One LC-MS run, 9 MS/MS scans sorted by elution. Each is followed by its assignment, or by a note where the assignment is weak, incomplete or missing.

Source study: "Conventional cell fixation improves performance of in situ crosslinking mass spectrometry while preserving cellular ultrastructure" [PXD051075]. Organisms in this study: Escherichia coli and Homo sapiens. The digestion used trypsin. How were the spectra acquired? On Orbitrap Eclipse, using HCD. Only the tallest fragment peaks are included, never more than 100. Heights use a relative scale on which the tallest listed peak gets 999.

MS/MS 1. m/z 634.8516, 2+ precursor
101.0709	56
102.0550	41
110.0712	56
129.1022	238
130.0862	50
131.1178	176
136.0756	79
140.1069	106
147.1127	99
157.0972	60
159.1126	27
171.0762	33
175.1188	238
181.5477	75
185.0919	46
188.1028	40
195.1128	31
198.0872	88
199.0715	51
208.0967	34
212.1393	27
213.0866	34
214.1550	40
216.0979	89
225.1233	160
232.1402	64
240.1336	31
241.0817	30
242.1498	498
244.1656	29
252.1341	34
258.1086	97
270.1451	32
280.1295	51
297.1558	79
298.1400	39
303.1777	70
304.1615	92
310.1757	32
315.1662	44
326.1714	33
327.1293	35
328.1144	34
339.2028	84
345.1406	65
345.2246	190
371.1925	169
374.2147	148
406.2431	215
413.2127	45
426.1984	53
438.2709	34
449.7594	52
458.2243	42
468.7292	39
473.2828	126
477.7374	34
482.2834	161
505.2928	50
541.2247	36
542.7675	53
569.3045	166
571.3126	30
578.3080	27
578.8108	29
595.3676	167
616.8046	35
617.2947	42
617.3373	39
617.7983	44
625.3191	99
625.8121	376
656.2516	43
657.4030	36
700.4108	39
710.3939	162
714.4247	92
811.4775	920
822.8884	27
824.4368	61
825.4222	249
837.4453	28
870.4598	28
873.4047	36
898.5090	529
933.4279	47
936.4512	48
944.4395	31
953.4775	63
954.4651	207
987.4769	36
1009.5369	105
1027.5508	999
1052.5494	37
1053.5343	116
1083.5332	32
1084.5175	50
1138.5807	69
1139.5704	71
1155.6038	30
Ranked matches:
1. IQESPGK(prop)VAAGR	0.90
Fragment assignments: 175.12: y1 | 232.14: y2 | 303.18: y3 | 374.21: y4 | 473.28: y5 | 657.40: y6 | 714.42: y7 | 811.48: y8 | 406.24: y8^2 | 898.51: y9 | 449.76: y9^2 | 1027.55: y10 | 1155.60: y11 | 578.31: y11^2 | 242.15: b2 | 371.19: b3 | 458.22: b4 | 1009.54: y10-H2O | 1138.58: y11-NH3 | 569.30: y11-H2O^2 | 225.12: b2-NH3 | 214.16: a2 | 157.10: internal-SP-CO | 185.09: internal-SP | 258.11: internal-QE | 327.13: internal-QES-H2O | 339.20: internal-PGK(prop) | 345.14: internal-QES | 438.27: internal-PGK(prop)V | 101.07: immonium Q | 102.06: immonium E | 578.81: y11^2 iso1

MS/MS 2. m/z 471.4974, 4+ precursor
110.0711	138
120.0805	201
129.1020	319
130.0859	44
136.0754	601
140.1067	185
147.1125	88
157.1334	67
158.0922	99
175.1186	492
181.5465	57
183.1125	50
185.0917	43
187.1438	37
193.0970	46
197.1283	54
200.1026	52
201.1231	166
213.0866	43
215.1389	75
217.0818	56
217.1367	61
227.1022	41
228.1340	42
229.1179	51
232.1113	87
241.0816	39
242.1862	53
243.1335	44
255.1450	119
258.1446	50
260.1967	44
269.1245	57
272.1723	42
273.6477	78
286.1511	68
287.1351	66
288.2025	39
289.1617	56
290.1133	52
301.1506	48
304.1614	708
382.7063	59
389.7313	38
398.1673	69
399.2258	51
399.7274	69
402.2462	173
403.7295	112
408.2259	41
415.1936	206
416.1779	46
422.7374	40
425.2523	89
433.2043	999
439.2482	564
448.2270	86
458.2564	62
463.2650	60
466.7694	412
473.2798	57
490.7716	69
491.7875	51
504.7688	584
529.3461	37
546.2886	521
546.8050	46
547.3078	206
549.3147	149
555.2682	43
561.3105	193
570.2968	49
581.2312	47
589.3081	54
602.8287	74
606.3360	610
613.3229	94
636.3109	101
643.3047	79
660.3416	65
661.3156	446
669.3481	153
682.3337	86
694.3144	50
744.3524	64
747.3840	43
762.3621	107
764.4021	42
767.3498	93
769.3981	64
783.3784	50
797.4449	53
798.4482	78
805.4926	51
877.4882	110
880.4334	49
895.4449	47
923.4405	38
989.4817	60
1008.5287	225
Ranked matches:
1. LKNK(prop)HEAMITDLEER	0.70
2. LK(prop)NKHEAMITDLEER	0.15
Localization is not certain.
Fragment assignments (first sequence): 175.12: y1 | 304.16: y2 | 433.20: y3 | 546.29: y4 | 273.65: y4^2 | 661.32: y5 | 762.36: y6 | 242.19: b2 | 403.73: b6^2 | 877.49: b7 | 439.25: b7^2 | 1008.53: b8 | 504.77: b8^2 | 561.31: b9^2 | 408.23: b10^3 | 669.35: b11^2 | 158.09: y1-NH3 | 286.15: y2-H2O | 287.14: y2-NH3 | 415.19: y3-H2O | 416.18: y3-NH3 | 643.30: y5-H2O | 744.35: y6-H2O | 602.83: b10-H2O^2 | 660.34: b11-H2O^2 | 187.14: internal-IT-CO | 197.13: internal-IT-H2O | 201.12: internal-DL-CO | 215.14: internal-IT | 217.08: internal-TD | 229.12: internal-DL | 243.13: internal-LE | 110.07: immonium H

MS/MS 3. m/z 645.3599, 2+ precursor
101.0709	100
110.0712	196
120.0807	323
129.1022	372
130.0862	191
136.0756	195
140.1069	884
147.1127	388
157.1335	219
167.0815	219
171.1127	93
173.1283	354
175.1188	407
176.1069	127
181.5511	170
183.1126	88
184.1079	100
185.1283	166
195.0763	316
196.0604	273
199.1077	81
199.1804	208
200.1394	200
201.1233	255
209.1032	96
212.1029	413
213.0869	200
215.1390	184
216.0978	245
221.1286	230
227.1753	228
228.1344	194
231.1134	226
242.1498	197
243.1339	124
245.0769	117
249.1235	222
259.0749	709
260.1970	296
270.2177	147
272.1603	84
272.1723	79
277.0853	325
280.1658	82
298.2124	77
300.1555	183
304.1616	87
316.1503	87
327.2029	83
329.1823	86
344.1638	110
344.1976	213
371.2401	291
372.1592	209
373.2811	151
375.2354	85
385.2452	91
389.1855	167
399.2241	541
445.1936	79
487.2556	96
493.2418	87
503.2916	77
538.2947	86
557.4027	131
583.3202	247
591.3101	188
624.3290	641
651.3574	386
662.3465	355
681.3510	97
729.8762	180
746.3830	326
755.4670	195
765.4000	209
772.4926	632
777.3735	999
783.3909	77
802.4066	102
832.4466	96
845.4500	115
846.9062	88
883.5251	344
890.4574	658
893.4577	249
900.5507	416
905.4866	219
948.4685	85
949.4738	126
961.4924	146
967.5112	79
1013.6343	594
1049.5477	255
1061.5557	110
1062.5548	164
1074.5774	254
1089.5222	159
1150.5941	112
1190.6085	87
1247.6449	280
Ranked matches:
1. EM(ox)LQQSK(prop)ILK	0.90
Fragment assignments: 147.11: y1 | 260.20: y2 | 373.28: y3 | 557.40: y4 | 772.49: y6 | 900.55: y7 | 1013.63: y8 | 277.09: b2 | 129.10: y1-H2O | 130.09: y1-NH3 | 755.47: y6-NH3 | 883.53: y7-NH3 | 213.09: b2-CH4SO | 259.07: b2-H2O | 372.16: b3-H2O | 385.25: internal-SK(prop)I | 389.19: internal-M(ox)LQ | 101.07: immonium Q

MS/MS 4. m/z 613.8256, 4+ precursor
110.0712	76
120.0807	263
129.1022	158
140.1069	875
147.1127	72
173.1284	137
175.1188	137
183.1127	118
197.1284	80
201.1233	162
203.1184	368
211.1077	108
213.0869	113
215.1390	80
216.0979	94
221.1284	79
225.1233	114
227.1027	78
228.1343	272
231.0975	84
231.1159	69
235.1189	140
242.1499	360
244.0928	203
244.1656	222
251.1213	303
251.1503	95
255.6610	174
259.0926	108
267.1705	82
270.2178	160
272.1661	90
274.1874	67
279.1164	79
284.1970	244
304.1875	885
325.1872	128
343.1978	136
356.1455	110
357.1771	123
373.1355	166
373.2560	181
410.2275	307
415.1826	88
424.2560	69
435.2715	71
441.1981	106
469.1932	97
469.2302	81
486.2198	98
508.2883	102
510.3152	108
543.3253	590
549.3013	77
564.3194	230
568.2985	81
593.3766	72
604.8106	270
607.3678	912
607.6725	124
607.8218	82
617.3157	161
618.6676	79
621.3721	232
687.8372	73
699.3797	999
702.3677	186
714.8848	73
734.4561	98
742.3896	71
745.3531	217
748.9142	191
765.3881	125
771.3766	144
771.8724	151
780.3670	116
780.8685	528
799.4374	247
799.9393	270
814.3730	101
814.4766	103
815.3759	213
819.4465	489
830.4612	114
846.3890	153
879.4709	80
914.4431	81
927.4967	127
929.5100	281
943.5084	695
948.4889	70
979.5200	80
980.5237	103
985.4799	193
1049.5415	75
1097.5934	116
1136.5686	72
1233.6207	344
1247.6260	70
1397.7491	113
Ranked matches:
1. INEEISVK(prop)HLPSTEPDPHVVR	0.80
Fragment assignments: 175.12: y1 | 274.19: y2 | 373.26: y3 | 510.32: y4 | 255.66: y4^2 | 607.37: y5 | 304.19: y5^2 | 819.45: y7 | 410.23: y7^2 | 948.49: y8 | 1049.54: y9 | 1136.57: y10 | 1233.62: y11 | 617.32: y11^2 | 742.39: y13^2 | 927.50: y16^2 | 618.67: y16^3 | 699.38: y18^3 | 228.13: b2 | 357.18: b3 | 486.22: b4 | 211.11: b2-NH3 | 469.19: b4-NH3 | 373.14: internal-NEE | 415.18: internal-PSTE | 435.27: internal-K(prop)HL | 508.29: internal-SVK(prop)H | 110.07: immonium H

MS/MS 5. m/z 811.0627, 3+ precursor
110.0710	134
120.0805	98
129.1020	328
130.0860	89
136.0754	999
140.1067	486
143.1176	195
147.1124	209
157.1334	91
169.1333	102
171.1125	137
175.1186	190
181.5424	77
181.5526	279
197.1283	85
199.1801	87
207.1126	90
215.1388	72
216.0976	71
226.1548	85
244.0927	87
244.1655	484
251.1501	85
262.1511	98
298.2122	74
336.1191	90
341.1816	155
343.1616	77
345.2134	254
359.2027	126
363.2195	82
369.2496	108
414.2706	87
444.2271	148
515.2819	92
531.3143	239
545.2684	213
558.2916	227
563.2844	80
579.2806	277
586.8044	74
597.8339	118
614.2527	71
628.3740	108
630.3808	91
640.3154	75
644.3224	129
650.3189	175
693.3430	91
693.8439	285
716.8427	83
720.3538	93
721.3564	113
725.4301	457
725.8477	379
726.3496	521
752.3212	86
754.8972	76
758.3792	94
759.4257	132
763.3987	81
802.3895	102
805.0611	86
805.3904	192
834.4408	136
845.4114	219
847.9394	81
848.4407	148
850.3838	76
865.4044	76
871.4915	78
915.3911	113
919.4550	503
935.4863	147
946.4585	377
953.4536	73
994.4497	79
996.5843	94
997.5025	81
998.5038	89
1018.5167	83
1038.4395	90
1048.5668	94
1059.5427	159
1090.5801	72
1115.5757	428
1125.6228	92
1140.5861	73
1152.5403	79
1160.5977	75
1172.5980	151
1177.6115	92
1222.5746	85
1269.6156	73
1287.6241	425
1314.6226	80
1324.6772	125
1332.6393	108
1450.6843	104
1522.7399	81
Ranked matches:
1. SQDATFSPGSEQAEK(prop)SPGPIVSR	0.40
Fragment assignments: 175.12: y1 | 262.15: y2 | 628.37: y6 | 725.43: y7 | 363.22: y7^2 | 996.58: y9 | 1125.62: y10 | 847.94: y16^2 | 216.10: b2 | 805.06: p-H2O^3 | 805.39: p-NH3^3 | 120.08: immonium F | 848.44: y16^2 iso1

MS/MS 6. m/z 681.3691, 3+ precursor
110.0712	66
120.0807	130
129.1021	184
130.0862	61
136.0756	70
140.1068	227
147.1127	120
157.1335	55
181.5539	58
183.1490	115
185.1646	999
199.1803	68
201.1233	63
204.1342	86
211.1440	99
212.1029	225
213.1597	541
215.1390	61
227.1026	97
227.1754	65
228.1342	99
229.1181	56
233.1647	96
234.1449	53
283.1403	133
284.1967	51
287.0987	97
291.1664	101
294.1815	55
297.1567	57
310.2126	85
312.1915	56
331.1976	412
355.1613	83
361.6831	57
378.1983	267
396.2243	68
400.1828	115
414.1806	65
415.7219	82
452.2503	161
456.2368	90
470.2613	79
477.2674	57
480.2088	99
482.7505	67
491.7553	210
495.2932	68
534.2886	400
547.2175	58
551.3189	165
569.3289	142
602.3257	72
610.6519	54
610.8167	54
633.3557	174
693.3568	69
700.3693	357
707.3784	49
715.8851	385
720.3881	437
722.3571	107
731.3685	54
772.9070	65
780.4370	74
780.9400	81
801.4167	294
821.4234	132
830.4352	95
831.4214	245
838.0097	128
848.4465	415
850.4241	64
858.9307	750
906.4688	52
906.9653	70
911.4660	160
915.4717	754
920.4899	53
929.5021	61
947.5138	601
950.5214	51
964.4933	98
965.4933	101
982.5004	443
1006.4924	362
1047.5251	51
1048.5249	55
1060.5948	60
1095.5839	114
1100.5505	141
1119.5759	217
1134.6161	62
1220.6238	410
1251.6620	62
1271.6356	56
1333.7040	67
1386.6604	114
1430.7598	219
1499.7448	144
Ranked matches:
1. EGVK(prop)VMPNAIVQSVGVSSGK	0.65
Fragment assignments: 147.11: y1 | 204.13: y2 | 291.17: y3 | 378.20: y4 | 477.27: y5 | 534.29: y6 | 633.36: y7 | 720.39: y8 | 848.45: y9 | 947.51: y10 | 1060.59: y11 | 470.26: b4 | 569.33: b5 | 700.37: b6 | 911.47: b8 | 456.24: b8^2 | 982.50: b9 | 491.76: b9^2 | 1095.58: b10 | 129.10: y1-H2O | 130.09: y1-NH3 | 830.44: y9-H2O | 831.42: y9-NH3 | 415.72: y9-H2O^2 | 929.50: y10-H2O | 452.25: b4-H2O | 551.32: b5-H2O | 964.49: b9-H2O | 482.75: b9-H2O^2 | 283.14: internal-PNA | 284.20: internal-AIV | 396.22: internal-PNAI | 414.18: internal-MPNA | 495.29: internal-PNAIV | 965.49: b9-H2O iso1

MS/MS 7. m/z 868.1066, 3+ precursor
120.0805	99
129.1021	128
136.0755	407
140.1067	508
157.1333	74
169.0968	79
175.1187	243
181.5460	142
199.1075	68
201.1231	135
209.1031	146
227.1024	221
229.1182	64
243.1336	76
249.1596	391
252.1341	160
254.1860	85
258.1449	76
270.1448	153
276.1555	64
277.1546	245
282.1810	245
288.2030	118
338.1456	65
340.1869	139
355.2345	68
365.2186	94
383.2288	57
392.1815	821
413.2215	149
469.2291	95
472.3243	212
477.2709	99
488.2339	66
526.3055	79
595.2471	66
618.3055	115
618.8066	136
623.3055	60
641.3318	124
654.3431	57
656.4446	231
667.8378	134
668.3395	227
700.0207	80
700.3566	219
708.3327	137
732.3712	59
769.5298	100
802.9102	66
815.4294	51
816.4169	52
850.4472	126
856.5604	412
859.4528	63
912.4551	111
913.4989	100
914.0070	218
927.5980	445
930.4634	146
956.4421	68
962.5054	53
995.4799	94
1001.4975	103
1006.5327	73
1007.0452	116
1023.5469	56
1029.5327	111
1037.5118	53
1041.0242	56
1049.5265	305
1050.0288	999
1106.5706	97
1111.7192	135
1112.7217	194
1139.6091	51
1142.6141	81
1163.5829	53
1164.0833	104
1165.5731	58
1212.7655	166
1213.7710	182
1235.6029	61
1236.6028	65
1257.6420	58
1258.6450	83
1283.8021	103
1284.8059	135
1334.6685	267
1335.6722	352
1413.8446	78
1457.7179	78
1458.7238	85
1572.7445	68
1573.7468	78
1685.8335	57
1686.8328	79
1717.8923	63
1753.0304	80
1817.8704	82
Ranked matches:
1. YLDIPK(prop)MLDAEDIVNTARPDEK	0.85
Fragment assignments: 276.16: y2 | 488.23: y4 | 816.42: y7 | 930.46: y8 | 1029.53: y9 | 1142.61: y10 | 1257.64: y11 | 1457.72: y13 | 1572.74: y14 | 1685.83: y15 | 1049.53: y18^2 | 1163.58: y20^2 | 277.15: b2 | 392.18: b3 | 1106.57: b19^2 | 1164.08: b20^2 | 129.10: y1-H2O | 258.14: y2-H2O | 912.46: y8-H2O | 249.16: a2 | 413.22: internal-PK(prop)M | 526.31: internal-IPK(prop)M | 641.33: internal-PK(prop)MLD | 136.08: immonium Y | 1258.65: y11 iso1 | 1458.72: y13 iso1 | 1573.75: y14 iso1 | 1686.83: y15 iso1

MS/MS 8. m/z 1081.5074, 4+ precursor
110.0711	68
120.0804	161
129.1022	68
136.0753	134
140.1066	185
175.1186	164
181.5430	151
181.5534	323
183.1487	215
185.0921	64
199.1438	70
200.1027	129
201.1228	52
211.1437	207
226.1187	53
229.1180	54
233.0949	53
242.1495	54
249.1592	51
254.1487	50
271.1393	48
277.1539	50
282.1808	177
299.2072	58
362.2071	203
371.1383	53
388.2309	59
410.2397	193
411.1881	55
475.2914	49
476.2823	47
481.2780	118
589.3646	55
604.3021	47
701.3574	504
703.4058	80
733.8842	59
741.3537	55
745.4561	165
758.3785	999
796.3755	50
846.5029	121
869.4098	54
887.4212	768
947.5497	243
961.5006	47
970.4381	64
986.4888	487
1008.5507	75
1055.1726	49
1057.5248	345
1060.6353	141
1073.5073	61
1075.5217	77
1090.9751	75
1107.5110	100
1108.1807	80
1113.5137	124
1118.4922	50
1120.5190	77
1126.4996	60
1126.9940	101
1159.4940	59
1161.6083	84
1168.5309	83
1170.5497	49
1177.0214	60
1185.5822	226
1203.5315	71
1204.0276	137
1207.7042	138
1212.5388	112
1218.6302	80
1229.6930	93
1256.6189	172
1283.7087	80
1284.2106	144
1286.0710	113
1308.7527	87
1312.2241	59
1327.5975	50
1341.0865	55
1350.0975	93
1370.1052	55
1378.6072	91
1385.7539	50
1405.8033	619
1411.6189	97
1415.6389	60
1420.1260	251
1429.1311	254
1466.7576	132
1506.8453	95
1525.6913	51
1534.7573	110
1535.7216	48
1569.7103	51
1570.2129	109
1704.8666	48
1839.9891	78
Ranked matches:
1. EMQEN(deam)DASMRDVVFNYLHATAFQGTPLAQAVEGPSENVR	0.45
2. EMQENDASMRDVVFN(deam)YLHATAFQGTPLAQAVEGPSENVR	0.35
Localization is not certain.
Fragment assignments (first sequence): 175.12: y1 | 388.23: y3 | 604.30: y5 | 701.36: y6 | 758.38: y7 | 887.42: y8 | 986.49: y9 | 1057.52: y10 | 1185.58: y11 | 1256.62: y12 | 1466.76: y14 | 733.88: y14^2 | 1090.98: b18^2 | 1126.50: b19^2 | 1177.02: b20^2 | 1212.54: b21^2 | 1286.07: b22^2 | 1350.10: b23^2 | 1378.61: b24^2 | 1429.13: b25^2 | 1569.71: b28^2 | 741.35: y7-NH3 | 869.41: y8-H2O | 371.14: b3-H2O | 1203.53: b21-H2O^2 | 1204.03: b21-NH3^2 | 1341.09: b23-H2O^2 | 1370.11: b24-NH3^2 | 1420.13: b25-H2O^2 | 1525.69: b27-NH3^2 | 233.09: a2 | 183.15: internal-PL-CO | 185.09: internal-PS | 199.14: internal-VV | 200.10: internal-AQ | 201.12: internal-VE-CO | 211.14: internal-PL | 229.12: internal-VE | 249.16: internal-YL-CO | 271.14: internal-AQA | 277.15: internal-YL | 282.18: internal-PLA | 410.24: internal-PLAQ | 481.28: internal-PLAQA | 110.07: immonium H | 120.08: immonium F | 136.08: immonium Y | 1126.99: b19^2 iso1 | 1570.21: b28^2 iso1

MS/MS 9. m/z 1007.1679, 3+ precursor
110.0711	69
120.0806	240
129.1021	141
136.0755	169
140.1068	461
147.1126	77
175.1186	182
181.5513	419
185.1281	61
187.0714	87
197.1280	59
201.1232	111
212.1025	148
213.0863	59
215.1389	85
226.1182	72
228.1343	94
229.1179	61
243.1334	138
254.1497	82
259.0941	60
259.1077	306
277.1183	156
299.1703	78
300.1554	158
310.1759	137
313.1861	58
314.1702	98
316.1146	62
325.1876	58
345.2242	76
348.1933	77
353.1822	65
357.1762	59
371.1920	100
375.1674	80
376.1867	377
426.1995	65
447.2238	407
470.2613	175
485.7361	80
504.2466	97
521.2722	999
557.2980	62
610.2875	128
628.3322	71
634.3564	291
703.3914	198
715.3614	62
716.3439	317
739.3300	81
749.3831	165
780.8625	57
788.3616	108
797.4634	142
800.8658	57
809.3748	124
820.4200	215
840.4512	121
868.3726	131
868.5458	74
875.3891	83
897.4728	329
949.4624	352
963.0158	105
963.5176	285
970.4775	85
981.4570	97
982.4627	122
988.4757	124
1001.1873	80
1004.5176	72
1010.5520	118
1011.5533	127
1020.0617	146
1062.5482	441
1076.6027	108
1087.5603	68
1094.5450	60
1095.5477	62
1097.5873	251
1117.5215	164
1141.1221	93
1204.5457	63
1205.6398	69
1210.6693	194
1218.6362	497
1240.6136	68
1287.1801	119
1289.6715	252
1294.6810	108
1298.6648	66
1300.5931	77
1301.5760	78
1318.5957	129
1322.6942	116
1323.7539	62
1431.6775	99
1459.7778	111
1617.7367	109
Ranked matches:
1. VGEK(prop)SAC(cam)SLESNLEGLAGVLEADLPNYK	0.35
Fragment assignments: 147.11: y1 | 310.18: y2 | 521.27: y4 | 634.36: y5 | 749.38: y6 | 820.42: y7 | 949.46: y8 | 1062.55: y9 | 1218.64: y11 | 1289.67: y12 | 1459.78: y14 | 470.26: b4 | 557.30: b5 | 628.33: b6 | 788.36: b7 | 875.39: b8 | 988.48: b9 | 1117.52: b10 | 1204.55: b11 | 1318.60: b12 | 1431.68: b13 | 716.34: b13^2 | 780.86: b14^2 | 1617.74: b15 | 809.37: b15^2 | 504.25: y4-NH3 | 485.74: b9-H2O^2 | 1300.59: b12-H2O | 1301.58: b12-NH3 | 800.87: b15-NH3^2 | 129.10: a2 | 185.13: internal-LA | 187.07: internal-GE | 201.12: internal-SL | 212.10: internal-PN | 215.14: internal-LE-CO | 228.13: internal-NL | 229.12: internal-DL | 243.13: internal-LE | 299.17: internal-GLAG | 300.16: internal-LEG | 314.17: internal-EK(prop) | 316.11: internal-EAD | 325.19: internal-LPN | 353.18: internal-GEK(prop)-H2O | 357.18: internal-NLE | 371.19: internal-GEK(prop) | 375.17: internal-PNY | 136.08: immonium Y